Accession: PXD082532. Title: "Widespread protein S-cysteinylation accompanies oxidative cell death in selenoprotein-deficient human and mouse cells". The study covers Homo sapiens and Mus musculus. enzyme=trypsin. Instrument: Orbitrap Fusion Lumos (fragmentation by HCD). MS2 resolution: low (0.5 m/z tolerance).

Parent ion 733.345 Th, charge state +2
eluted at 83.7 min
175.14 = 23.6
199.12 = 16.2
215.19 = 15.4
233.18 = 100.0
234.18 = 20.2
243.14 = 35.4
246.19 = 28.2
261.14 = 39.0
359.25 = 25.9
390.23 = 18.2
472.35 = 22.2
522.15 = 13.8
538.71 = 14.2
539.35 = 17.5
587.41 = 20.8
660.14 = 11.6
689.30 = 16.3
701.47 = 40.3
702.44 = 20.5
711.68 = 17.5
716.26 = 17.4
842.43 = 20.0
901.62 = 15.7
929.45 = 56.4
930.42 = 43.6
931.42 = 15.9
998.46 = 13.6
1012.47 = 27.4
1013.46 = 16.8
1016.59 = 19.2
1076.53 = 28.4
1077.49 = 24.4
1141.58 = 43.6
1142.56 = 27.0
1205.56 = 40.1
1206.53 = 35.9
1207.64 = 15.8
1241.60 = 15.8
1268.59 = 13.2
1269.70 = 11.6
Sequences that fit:
1) FLEM(+15.99)C(+125.05)NDLLAR: 99%
Chemical formula: C63H100N16O20S2
Cleavages seen: 10 of 10
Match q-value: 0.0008
Protein: Heat shock 70 kDa protein 4 (HSPA4, P34932)
Organism: Homo sapiens
Residues whose order the peaks leave open: none
Explained peaks: {"175.14": "y1", "233.18": "a2", "243.14": "b2-H2O", "246.19": "y2", "261.14": "b2", "359.25": "y3", "390.23": "b3", "472.35": "y4", "538.71": "y8(2+)", "587.41": "y5", "660.14": "y10(2+)", "701.47": "y6", "702.44": "y6+i", "929.45": "y7", "1076.53": "y8", "1077.49": "y8+i", "1205.56": "y9", "1206.53": "y9+i"}